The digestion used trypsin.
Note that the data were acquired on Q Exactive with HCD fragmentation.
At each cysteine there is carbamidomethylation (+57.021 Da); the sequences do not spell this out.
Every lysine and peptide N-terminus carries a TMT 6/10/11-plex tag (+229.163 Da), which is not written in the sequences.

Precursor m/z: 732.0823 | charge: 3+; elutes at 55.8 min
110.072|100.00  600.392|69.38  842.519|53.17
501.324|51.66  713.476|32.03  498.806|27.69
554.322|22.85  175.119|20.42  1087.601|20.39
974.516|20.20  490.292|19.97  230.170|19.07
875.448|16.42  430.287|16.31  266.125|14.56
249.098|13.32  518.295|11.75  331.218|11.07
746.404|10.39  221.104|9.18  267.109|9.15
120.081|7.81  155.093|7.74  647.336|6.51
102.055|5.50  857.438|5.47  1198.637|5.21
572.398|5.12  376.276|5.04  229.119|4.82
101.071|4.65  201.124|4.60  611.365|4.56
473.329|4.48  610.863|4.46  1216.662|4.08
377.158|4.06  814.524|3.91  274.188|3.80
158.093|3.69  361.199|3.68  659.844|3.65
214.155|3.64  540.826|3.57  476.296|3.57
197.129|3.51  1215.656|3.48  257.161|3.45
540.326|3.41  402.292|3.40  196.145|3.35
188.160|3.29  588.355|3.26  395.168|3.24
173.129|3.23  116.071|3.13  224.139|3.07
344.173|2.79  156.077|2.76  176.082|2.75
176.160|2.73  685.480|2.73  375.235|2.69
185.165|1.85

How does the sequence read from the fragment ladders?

The neutral mass calculated from the precursor m/z 732.0823 and charge 3+ is 2193.225 Da.

Reading the y ions from the C-terminus, with water plus a proton (19.018) as the start:
y1 175.119: +156.101 = R
y2 274.188: +99.069 = V
y3 375.235: +101.047 = T
y4 518.295: +143.060 = E(+14.02)
y5 647.336: +129.041 = E
y6 746.404: +99.068 = V
y7 875.448: +129.044 = E
y8 974.516: +99.068 = V
y9 1087.601: +113.085 = L/I
y10 1215.656: +128.055 = Q
Last y -> MH+ (whole peptide): 978.58 = residues left unassigned

b ions read from the N-terminal end; the starting point is a proton (1.007):
b1 331.218: +330.211 = T with the terminal +229.16
b2 430.287: +99.069 = V
b3 501.324: +71.037 = A
b4 600.392: +99.068 = V
b5 713.476: +113.084 = L/I
b6 842.519: +129.043 = E

Across the two ladders, b 842.519 to the complement of y 1215.656: 137.06 = H

matched_peptide = TVAVLEHQLVEVEE(me)TVR; calculated_mass = 2193.221 Da. The ladders do not distinguish L from I.

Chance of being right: 85%
Annotation: 101.071 [immonium Q], 102.055 [immonium E], 110.072 [immonium H], 158.093 [y1-NH3], 173.129 [int TV-CO], 175.119 [y1], 201.124 [int TV], 229.119 [int VE], 230.170 [cleaved tag], 249.098 [int EH-H2O], 257.161 [y2-NH3], 266.125 [int HQ], 267.109 [int EH], 274.188 [y2], 331.218 [b1], 375.235 [y3], 377.158 [int EHQ-H2O], 395.168 [int EHQ], 402.292 [a2], 430.287 [b2], 473.329 [a3], 490.292 [b7++], 501.324 [b3], 518.295 [y4], 554.322 [b8++], 572.398 [a4], 600.392 [b4], 610.863 [b9++], 611.365 [b9++ isotope], 647.336 [y5], 685.480 [a5], 713.476 [b5], 746.404 [y6], 814.524 [a6], 842.519 [b6], 857.438 [y7-H2O], 875.448 [y7], 974.516 [y8], 1087.601 [y9], 1198.637 [y10-NH3], 1215.656 [y10], 1216.662 [y10 isotope]